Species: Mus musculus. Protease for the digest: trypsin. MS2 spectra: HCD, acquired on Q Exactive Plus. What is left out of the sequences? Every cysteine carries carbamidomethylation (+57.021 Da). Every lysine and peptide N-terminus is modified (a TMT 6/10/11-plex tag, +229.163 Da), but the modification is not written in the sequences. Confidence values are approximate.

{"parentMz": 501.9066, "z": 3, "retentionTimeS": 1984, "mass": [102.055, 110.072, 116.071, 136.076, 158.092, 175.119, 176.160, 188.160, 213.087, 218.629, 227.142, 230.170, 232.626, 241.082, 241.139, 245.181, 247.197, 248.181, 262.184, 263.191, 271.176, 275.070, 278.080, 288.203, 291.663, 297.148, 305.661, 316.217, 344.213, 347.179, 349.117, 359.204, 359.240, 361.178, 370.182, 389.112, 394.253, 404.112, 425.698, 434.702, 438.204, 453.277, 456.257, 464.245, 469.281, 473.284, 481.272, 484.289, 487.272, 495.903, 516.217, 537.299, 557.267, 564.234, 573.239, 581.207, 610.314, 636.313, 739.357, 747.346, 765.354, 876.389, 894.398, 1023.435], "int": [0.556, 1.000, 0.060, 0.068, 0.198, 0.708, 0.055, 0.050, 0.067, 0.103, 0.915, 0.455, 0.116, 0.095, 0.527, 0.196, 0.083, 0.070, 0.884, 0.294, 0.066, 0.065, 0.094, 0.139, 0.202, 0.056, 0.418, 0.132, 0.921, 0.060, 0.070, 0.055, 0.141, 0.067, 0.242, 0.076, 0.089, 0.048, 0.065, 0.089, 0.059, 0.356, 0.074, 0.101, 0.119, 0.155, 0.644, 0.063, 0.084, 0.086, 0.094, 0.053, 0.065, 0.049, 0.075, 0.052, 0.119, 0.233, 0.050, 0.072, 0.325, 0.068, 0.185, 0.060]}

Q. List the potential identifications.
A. NHEEEM[Dioxidation]NALR
Conf.: 90%
Next best: none found

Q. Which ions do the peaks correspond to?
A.
y1 +R	175.119
y2 +L	288.203
y3 +A	359.240
y4 +N	473.284
y5 +M[Dioxidation]	636.313
y6 +E	765.354
y7 +E	894.398
y8 +E	1023.435
b1 +N	344.213
b2 +H	481.272
b2(2+)	241.139
b3 +E	610.314
b3(2+)	305.661
b4 +E	739.357
b4(2+)	370.182
b5(2+) +E	434.702
b6(2+) +M[Dioxidation]	516.217
b7(2+) +N	573.239
y1-NH3	158.092
y2-NH3	271.176
y4-NH3	456.257
y6-H2O	747.346
y7-H2O	876.389
b2-NH3	464.245
b2-NH3(2+)	232.626
b3-NH3(2+)	297.148
b4-H2O(2+)	361.178
b5-H2O(2+)	425.698
b7-H2O(2+)	564.234
a1	316.217
a2	453.277
prec-H2O(3+)	495.903
int. M[Dioxidation]N	278.080
int. M[Dioxidation]NA	349.117
E immonium	102.055
H immonium	110.072
intact tag	230.170

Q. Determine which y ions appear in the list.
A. y1, y2, y3, y4, y5, y6, y7 and y8.

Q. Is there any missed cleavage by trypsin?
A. Missed sites: 0.